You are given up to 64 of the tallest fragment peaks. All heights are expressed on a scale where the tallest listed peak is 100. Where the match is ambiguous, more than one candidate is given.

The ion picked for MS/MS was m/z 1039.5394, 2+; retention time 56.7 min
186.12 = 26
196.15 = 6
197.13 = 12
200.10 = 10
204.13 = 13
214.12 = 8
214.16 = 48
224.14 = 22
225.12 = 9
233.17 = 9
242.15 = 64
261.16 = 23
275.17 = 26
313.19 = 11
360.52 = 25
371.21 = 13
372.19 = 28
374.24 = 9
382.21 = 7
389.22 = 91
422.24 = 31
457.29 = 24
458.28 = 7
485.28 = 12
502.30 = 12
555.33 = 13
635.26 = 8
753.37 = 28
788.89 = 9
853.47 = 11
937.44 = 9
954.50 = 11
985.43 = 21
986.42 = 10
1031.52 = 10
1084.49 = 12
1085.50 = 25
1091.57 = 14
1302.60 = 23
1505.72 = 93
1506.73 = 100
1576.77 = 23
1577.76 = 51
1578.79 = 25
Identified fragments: [(204.13, "y2+ +GK"), (275.17, "y3+ +A"), (422.24, "y4+ +F"), (853.47, "y8+"), (954.50, "y9+ +T"), (1091.57, "y10+ +H"), (1505.72, "y14+"), (753.37, "y14++"), (1576.77, "y15+ +A"), (788.89, "y15++"), (242.15, "b2+ +QL"), (389.22, "b3+ +F"), (502.30, "b4+ +I"), (186.12, "y2-H2O+"), (224.14, "b2-H2O+"), (225.12, "b2-NH3+"), (371.21, "b3-H2O+"), (372.19, "b3-NH3+"), (485.28, "b4-NH3+"), (555.33, "b5-H2O+"), (214.16, "a2+"), (233.17, "LF-CO internal"), (261.16, "LF internal"), (374.24, "LFI internal"), (1506.73, "y14+ M+1")]
Top candidate: QLFIAPEGMHTGQFVFAGK, high, 99%
Chemical formula: C97H144N24O25S
Monoisotopic mass: 2077.0455 Da
Error: +9.0 ppm
Intensity explained: 71%
Backbone bonds with an ion: 10 of 18
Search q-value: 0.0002
Taxon: Dictyostelium discoideum
Measured neutral mass: 2077.064 Da
Order not fixed by the main ion series: Q1-L2, P6-M9, G12-V15, G18-K19

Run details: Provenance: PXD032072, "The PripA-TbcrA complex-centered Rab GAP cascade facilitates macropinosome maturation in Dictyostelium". The sample was sourced from Dictyostelium discoideum. Digestion of the proteins employed trypsin. The spectra come from Q Exactive, and fragmentation was by HCD.